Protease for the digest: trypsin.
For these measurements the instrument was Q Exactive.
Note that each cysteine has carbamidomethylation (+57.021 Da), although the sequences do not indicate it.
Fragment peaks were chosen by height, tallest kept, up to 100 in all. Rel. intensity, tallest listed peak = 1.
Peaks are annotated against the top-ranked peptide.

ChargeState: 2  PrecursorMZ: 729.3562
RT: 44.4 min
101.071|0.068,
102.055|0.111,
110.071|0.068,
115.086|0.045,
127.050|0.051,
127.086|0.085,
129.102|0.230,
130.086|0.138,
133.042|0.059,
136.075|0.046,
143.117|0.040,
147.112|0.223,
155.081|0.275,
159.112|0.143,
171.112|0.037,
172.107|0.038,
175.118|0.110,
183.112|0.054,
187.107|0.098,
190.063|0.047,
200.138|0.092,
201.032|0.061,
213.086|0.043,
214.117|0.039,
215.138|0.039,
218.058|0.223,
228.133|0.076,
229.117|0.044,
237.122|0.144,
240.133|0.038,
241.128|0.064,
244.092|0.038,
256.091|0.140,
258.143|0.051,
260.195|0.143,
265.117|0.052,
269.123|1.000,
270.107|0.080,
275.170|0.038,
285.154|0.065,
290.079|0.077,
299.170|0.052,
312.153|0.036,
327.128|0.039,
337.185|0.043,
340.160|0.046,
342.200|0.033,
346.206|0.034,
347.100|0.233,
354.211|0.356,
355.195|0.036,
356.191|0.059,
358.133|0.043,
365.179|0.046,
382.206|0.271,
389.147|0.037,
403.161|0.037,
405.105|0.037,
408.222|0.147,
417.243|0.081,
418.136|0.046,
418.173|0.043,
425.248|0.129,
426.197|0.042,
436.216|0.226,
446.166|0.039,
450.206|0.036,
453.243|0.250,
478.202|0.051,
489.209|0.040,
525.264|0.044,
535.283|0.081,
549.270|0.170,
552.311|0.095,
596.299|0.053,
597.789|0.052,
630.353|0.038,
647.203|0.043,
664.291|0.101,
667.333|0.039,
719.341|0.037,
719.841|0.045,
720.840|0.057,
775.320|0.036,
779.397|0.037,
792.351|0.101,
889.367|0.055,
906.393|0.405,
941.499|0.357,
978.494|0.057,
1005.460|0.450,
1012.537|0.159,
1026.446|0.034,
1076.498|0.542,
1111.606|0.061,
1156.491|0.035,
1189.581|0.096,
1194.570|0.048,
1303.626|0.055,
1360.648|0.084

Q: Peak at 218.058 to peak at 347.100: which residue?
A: The residue matching the gap of 129.042 is glutamate (E), residue mass 129.043.

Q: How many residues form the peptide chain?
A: The peptide has 14 residues.

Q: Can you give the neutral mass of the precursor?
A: From (m/z − 1.00728) × 2 we get 1456.698 Da.

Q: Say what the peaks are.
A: 101.071 imm. Q, 102.055 imm. E, 129.102 y1-H2O, 130.086 y1-NH3, 133.042 imm. C(cam), 147.112 y1, 190.063 a2, 218.058 b2, 258.143 y2-NH3, 275.170 y2, 346.206 y3, 347.100 b3, 417.243 y4, 418.173 a4, 446.166 b4, 630.353 y6, 720.840 prec-NH3++, 941.499 y9, 1012.537 y10, 1111.606 y11

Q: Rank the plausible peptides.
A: GCEVAPDVNVAAQK
ID confidence: near certain
Close rivals: none close
Likely co-fragmented peptide: PGNLAVNQDCELK/2 at m/z 729.36, with 155.081 b2, 260.195 y2, 269.123 b3, 382.206 b4, 453.243 b5, 549.270 y4, 552.311 b6, 664.291 y5, 792.351 y6, 906.393 y7, 1005.460 y8, 1076.498 y9, 1189.581 y10, 1303.626 y11, 1360.648 y12